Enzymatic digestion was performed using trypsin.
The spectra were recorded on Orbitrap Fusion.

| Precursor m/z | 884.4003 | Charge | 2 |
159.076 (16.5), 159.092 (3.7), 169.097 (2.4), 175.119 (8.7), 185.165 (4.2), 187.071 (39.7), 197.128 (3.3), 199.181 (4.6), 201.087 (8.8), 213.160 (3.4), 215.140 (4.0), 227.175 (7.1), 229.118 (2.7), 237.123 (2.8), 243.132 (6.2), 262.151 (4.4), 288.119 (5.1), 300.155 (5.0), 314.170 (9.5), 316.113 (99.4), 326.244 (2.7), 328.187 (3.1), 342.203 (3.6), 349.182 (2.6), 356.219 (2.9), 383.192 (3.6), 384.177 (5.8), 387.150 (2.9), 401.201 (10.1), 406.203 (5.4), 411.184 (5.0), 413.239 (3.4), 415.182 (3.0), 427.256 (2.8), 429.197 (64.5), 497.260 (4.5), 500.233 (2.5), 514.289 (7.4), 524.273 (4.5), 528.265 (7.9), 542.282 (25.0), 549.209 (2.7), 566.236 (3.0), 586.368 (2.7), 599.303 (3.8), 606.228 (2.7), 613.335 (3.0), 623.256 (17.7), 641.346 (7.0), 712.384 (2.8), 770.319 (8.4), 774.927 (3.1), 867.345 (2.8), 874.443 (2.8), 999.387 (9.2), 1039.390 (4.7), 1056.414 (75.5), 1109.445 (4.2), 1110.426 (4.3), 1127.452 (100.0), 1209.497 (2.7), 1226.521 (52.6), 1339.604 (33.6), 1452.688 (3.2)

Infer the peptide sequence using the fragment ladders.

Converting the precursor at m/z 884.4003 (2+) to neutral mass gives 1766.786 Da.

y ions in order from the C-terminus, measured from water plus a proton (19.018):
y1 175.119: +156.101 = R
y2 262.151: +87.032 = S
y3 349.182: +87.031 = S
y4 406.203: +57.021 = G
y5 566.236: +160.033 = C(+57.02)
y6 623.256: +57.020 = G
y7 770.319: +147.063 = F
y9 999.387: +229.068 = maybe D + N; order not shown
y10 1056.414: +57.027 = G
y11 1127.452: +71.038 = A
y12 1226.521: +99.069 = V
y13 1339.604: +113.083 = L/I
y14 1452.688: +113.084 = L/I
MH+ minus the last y ion: 315.11 = maybe E + W; order not shown

b ladder, starting at 1.007 for a proton, read from the N-terminus:
b ion 187.071: +186.064 = maybe W, or A + D, or E + G; order not shown
b ion 316.113: +129.042 = E
b ion 429.197: +113.084 = L/I
b ion 542.282: +113.085 = L/I
b ion 641.346: +99.064 = V
b ion 712.384: +71.038 = A

These steps get as far as [gap 186.064]ELLVAG[gap 229.068]FGC(+57.02)GSSR, leaving the gaps open. L stands for leucine or isoleucine, which have the same mass.

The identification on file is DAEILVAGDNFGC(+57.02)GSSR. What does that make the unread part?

Gap 186.064 -> DA (186.064)
Gap 229.068 -> DN (229.070)
Calculated mass 1766.789 Da; observed 1766.786 Da.

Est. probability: 99%
Peaks accounted for: 159.08 [a2]; 175.12 [y1]; 185.17 [internal-LV-CO]; 187.07 [b2]; 199.18 [internal-IL-CO]; 201.09 [internal-AE]; 213.16 [internal-LV]; 215.14 [internal-EI-CO]; 227.18 [internal-IL]; 243.13 [internal-EI]; 262.15 [y2]; 288.12 [a3]; 314.17 [internal-AEI]; 316.11 [b3]; 326.24 [internal-ILV]; 349.18 [y3]; 356.22 [internal-EIL]; 401.20 [a4]; 406.20 [y4]; 411.18 [b4-H2O]; 427.26 [internal-AEIL]; 429.20 [b4]; 514.29 [a5]; 524.27 [b5-H2O]; 542.28 [b5]; 549.21 [y5-NH3]; 566.24 [y5]; 606.23 [y6-NH3]; 623.26 [y6]; 641.35 [b6]; 712.38 [b7]; 770.32 [y7]; 867.35 [y8-NH3]; 999.39 [y9]; 1039.39 [y10-NH3]; 1056.41 [y10]; 1109.45 [y11-H2O]; 1110.43 [y11-NH3]; 1127.45 [y11]; 1209.50 [y12-NH3]; 1226.52 [y12]; 1339.60 [y13]; 1452.69 [y14]